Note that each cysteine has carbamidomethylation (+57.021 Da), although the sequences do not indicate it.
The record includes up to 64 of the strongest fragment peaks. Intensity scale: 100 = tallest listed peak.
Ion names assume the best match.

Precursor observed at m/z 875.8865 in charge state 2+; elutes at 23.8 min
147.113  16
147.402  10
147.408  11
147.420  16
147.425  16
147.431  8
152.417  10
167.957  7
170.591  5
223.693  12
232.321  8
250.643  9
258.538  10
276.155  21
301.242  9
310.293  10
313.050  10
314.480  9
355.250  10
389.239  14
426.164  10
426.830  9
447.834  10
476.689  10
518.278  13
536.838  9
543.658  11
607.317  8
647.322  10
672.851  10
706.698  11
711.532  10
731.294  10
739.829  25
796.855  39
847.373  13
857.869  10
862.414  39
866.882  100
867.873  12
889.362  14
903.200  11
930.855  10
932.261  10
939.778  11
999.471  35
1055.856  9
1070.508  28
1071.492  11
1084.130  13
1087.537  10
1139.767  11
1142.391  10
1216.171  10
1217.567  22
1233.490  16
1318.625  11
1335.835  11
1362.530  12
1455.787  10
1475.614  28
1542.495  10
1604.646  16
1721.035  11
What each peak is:
y1 +K: 147.113
y2 +E: 276.155
y3 +L: 389.239
y4 +E: 518.278
y5 +E: 647.322
y7 +SQ: 862.414
y8 +H: 999.471
y9 +A: 1070.508
y10 +F: 1217.567
y11 +T: 1318.625
y12^2 +C: 739.829
y13^2 +N: 796.855
y14^2 +T: 847.373
b8: 889.362
b11 +SQE: 1233.490
b12 +E: 1362.530
b13 +L: 1475.614
b14 +E: 1604.646
p-H2O^2: 866.882
Rank 1: GTNCTFAHSQEELEK
ID confidence: high, 99%
Chemical formula: C72H111N21O28S; Calculated mass: 1749.7628 Da; Precursor mass error: -2.5 ppm; Explained intensity: 51%; Bonds covered: 13 of 14; Measured neutral mass: 1749.758 Da

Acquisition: Experimental condition: run type: standard. Fragmentation | HCD. No biological sample was used; the peptides were synthesised.